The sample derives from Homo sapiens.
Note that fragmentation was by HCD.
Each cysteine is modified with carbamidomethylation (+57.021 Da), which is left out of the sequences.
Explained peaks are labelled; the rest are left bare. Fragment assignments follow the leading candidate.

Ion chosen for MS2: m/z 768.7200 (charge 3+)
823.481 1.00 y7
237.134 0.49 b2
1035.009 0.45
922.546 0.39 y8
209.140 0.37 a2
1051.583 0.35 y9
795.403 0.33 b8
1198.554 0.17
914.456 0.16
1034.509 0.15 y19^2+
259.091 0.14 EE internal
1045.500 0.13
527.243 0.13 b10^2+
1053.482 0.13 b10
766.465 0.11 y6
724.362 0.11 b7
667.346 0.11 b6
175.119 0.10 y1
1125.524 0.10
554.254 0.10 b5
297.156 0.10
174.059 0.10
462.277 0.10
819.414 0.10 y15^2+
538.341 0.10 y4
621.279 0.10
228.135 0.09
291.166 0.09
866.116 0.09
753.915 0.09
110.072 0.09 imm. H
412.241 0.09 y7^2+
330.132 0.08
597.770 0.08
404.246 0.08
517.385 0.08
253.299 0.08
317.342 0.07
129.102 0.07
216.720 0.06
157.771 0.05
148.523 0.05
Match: HVTSEIGAEEAEEVGVEHLLR (99%)
Theoretical neutral mass: 2303.1394 Da
Backbone bonds with an ion: 12 of 20
Source protein: 26S proteasome non-ATPase regulatory subunit 7 (PSMD7, P51665)
Position in protein: 157-177
Organism: Homo sapiens
Measured neutral mass: 2303.138 Da
Order taken from the database: H1-V2, T3-E5, A11-E12, V16-E17, H18-L20